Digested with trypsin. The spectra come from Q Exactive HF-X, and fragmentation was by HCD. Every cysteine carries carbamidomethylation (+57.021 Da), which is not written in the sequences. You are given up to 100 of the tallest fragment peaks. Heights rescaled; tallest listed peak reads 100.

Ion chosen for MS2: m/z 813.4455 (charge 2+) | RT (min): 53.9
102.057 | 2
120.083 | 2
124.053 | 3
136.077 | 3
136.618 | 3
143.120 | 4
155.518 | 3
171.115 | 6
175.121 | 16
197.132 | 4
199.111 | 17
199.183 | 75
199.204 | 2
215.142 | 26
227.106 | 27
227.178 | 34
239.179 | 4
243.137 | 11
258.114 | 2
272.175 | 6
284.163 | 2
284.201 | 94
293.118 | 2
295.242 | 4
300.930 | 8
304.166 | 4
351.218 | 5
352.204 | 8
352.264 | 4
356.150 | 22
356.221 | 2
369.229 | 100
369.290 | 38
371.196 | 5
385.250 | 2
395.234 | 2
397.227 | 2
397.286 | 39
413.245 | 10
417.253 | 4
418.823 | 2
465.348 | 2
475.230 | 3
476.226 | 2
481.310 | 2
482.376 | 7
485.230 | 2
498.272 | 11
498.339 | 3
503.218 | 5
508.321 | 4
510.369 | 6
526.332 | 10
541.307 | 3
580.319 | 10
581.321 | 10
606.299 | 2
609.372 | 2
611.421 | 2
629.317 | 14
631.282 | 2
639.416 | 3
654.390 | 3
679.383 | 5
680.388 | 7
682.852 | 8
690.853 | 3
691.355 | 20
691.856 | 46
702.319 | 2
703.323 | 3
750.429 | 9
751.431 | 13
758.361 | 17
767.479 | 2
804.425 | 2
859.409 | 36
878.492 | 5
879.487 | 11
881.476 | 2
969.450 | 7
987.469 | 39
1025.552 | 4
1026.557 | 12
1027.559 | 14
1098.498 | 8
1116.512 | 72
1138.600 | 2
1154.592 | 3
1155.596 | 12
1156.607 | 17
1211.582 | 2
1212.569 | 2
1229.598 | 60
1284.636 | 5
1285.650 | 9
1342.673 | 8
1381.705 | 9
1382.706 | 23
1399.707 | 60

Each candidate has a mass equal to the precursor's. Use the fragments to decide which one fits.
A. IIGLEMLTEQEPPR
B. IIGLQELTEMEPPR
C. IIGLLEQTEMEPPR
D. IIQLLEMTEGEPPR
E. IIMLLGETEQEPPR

The answer is C, IIGLLEQTEMEPPR. Looking at matched b and y ions, we get 11 for A, 15 for B, 18 for C, 6 for D and 6 for E.

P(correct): 0.99
Matched peaks:
369.229  y3
284.201  b3
199.183  a2
1116.512  y9
1229.598  y10
1399.707  y12
987.469  y8
397.286  b4
369.290  a4
859.409  y7
227.178  b2
227.106  int(EP)
691.355  y12-H2O²⁺
758.361  y6
199.111  int(EP-CO)
175.121  y1
629.317  y5
498.272  y4
413.245  int(GLLE)
1381.705  y12-H2O
352.204  y3-NH3
1098.498  y9-H2O
1342.673  y11
482.376  a5
969.450  y8-H2O
272.175  y2
171.115  int(IG)
510.369  b5
371.196  int(LEQ)
351.218  y3-H2O
143.120  int(IG-CO)
639.416  b6
1212.569  y10-NH3
485.230  y8-H2O²⁺
767.479  b7
356.221  int(LLE)
1211.582  y10-H2O
606.299  y10-H2O²⁺
102.057  Imm-E
258.114  int(EQ)
611.421  a6
Apparently also in the isolation window: EIPEEFQAVYLER, charge 2, m/z 811.92; its peaks: b2 243.137, y2 304.166, y3 417.253, y4 580.319, y5 679.383, y6 750.429, y8 1025.552, y9 1154.592